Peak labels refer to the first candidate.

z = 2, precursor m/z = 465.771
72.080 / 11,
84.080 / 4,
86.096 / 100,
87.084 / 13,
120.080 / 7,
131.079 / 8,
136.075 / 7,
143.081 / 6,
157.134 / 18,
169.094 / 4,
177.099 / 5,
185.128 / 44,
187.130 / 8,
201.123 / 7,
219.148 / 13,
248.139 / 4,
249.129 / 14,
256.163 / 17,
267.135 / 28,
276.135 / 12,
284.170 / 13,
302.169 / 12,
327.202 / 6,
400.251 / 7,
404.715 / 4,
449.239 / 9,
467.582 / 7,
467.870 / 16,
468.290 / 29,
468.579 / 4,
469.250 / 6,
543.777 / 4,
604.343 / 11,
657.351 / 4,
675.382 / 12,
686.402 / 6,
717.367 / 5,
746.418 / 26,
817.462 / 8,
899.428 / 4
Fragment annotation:
86.096 Imm-L/I
185.128 b2
746.418 y8
157.134 a2
256.163 b3
675.382 y7
276.135 internal AGF
604.343 y6
72.080 Imm-V
817.462 y9
120.080 Imm-F
400.251 y4
143.081 internal AA
327.202 b4
84.080 Imm-K-NH3
Proposed sequence: IAAAGFPVGK
Probability correct: 99%
Alternative assignments: -
Modified residues: none
Chemical formula: C44H71N11O11
Intensity explained: 56%
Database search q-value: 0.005
Order not shown by the fragments: G5-F6, P7-K10

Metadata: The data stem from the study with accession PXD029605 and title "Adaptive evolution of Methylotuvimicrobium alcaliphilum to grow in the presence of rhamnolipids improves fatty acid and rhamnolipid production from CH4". Source species: Methylotuvimicrobium alcaliphilum 20Z. Sample conditions: material: cells; medium: Pi medium with methane. Enzymatic digestion was performed using trypsin. Instrument used: 6550 iFunnel Q-TOF LC/MS.